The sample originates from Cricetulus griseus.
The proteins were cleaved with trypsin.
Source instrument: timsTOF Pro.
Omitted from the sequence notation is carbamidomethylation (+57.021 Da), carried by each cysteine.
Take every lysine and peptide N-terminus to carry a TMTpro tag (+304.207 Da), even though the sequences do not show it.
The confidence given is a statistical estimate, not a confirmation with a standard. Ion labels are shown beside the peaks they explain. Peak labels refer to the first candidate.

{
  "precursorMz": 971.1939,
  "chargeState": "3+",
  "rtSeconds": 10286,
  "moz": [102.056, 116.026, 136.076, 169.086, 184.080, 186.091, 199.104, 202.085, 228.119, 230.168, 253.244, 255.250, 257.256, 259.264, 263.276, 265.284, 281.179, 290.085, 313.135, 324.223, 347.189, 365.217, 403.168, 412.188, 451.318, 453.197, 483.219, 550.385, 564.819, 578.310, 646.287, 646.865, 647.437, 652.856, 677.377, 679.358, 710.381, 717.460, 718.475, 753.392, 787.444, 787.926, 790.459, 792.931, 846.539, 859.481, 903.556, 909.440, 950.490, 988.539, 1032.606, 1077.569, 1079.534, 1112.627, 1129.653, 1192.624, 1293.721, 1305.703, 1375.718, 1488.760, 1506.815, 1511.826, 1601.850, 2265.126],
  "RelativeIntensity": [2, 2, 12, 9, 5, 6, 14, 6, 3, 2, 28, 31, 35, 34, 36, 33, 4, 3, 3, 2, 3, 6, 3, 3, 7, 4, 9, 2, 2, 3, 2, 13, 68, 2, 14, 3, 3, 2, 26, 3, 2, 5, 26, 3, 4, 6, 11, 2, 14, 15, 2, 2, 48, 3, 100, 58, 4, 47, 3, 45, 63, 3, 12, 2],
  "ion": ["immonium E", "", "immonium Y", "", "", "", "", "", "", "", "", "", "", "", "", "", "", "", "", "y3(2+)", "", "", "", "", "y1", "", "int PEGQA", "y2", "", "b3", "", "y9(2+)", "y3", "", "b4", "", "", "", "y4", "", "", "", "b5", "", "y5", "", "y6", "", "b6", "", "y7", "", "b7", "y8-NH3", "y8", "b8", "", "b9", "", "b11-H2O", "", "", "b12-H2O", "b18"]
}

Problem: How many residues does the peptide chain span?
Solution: Number of residues: 21.

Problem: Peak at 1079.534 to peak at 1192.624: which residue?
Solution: They sit 113.090 apart, and that matches leucine or isoleucine (L/I) (residue mass 113.084).

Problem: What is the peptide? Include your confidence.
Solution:
1) DGTVLCELINSLYPEGQAPVK | 0.99

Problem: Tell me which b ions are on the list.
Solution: b3, b4, b5, b6, b7, b8, b9 and b18.

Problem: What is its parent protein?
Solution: Transgelin (Tagln2, G3H7Z2), residues 58 to 78 (shared; other genes: 1).

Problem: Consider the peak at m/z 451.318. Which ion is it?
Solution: The annotation at m/z 451.318 is y1, which stands for the last residue (K), charge 1+.

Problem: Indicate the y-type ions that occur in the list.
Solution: y1, y2, y3, y4, y5, y6, y7, y8 and y9.